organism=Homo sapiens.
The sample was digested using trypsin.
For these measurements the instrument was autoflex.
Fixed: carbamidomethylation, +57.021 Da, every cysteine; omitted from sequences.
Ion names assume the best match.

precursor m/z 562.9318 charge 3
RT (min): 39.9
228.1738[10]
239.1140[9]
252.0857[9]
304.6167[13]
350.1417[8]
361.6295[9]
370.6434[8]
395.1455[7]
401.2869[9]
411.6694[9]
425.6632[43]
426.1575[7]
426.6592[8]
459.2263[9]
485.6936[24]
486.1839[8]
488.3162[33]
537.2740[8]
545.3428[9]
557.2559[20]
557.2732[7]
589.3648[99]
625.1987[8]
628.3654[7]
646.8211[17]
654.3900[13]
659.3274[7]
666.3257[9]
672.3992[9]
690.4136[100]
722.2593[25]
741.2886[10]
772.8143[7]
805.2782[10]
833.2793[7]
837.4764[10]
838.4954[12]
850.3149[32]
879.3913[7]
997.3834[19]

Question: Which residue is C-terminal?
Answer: Arginine, i.e. R.

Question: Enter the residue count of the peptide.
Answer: 14 residues.

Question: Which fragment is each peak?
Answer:
  401.29 y3 +ILR
  488.32 y4 +S
  589.36 y5 +T
  690.41 y6 +T
  837.48 y7 +F
  646.82 y11²⁺
  395.15 b3 +PCH
  722.26 b6 +PDD
  361.63 b6²⁺
  850.31 b7 +Q
  425.66 b7²⁺
  997.38 b8 +F
  672.40 y6-H2O
  833.28 b7-NH3
  557.26 parent-NH3³⁺

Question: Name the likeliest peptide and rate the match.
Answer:
1) PCHPDDQFTTSILR: 99%

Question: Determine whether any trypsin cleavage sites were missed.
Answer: Zero.

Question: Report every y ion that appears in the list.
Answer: y3, y4, y5, y6, y7 and y11.

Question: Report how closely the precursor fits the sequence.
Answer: Calculated m/z: 562.9350; error: -5.7 ppm.